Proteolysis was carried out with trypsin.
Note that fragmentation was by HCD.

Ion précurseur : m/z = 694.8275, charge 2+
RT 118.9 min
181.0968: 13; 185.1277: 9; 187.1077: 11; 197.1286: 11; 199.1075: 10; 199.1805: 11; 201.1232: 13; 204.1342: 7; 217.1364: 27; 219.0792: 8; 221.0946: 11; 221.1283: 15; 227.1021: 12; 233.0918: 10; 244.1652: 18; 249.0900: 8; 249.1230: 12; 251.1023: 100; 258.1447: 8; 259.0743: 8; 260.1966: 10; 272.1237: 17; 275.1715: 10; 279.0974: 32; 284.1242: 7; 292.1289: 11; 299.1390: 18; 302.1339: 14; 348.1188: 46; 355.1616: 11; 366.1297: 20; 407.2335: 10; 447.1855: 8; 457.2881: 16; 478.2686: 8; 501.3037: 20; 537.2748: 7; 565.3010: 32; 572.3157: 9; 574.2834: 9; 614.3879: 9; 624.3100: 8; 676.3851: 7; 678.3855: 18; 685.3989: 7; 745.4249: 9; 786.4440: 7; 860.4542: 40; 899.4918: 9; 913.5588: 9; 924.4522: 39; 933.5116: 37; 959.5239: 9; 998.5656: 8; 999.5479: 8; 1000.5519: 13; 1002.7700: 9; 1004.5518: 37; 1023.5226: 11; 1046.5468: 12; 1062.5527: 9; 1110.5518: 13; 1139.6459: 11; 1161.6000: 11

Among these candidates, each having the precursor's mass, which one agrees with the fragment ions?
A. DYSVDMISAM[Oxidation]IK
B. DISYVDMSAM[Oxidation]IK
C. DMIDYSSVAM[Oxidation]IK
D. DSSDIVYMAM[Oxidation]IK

Answer: A, DYSVDMISAM[Oxidation]IK.

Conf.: very high, 99%
Fragment assignments: 251.1023 (a2+); 260.1966 (y2+); 279.0974 (b2+); 284.1242 (int SVD-H2O); 302.1339 (int SVD); 348.1188 (b3-H2O+); 366.1297 (b3+); 407.2335 (y3+); 447.1855 (b4-H2O+); 478.2686 (y4+); 501.3037 (y5-CH4SO+); 565.3010 (y5+); 614.3879 (y6-CH4SO+); 678.3855 (y6+); 745.4249 (y7-CH4SO+); 860.4542 (y8-CH4SO+); 924.4522 (y8+); 959.5239 (y9-CH4SO+); 1023.5226 (y9+); 1110.5518 (y10+)